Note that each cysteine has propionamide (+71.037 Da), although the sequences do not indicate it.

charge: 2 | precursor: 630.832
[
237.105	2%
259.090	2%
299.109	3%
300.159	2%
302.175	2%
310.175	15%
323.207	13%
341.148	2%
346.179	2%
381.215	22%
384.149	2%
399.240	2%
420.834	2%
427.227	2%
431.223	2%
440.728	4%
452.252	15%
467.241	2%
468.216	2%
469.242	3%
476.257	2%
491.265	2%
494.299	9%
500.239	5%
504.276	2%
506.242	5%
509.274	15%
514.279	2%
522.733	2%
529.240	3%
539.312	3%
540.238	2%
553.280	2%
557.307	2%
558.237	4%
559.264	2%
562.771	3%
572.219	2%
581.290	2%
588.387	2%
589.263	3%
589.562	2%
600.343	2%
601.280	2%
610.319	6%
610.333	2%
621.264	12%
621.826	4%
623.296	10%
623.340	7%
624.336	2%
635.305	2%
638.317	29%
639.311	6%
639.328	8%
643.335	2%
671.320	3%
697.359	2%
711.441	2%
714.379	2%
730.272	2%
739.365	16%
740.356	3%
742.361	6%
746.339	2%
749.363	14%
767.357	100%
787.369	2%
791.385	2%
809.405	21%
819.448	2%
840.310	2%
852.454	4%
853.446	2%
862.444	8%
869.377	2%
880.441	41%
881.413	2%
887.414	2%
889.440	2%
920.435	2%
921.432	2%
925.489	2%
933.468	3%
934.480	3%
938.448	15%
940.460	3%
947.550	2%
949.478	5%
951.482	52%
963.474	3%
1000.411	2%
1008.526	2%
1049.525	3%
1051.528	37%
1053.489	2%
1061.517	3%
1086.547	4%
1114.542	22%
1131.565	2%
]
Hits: none found

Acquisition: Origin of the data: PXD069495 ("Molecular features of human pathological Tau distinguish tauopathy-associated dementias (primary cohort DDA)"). The biological source of the sample is Homo sapiens. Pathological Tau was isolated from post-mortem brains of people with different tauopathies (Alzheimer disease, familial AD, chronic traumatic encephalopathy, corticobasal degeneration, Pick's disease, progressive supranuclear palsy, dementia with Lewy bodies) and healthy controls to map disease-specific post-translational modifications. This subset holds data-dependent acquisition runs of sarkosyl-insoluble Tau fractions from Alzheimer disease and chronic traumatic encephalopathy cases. Experimental condition: material: cerebral cortex; clinical group: Alzheimer disease; extract: sarkosyl-insoluble fraction. Protease used: trypsin. The instrument was timsTOF Pro.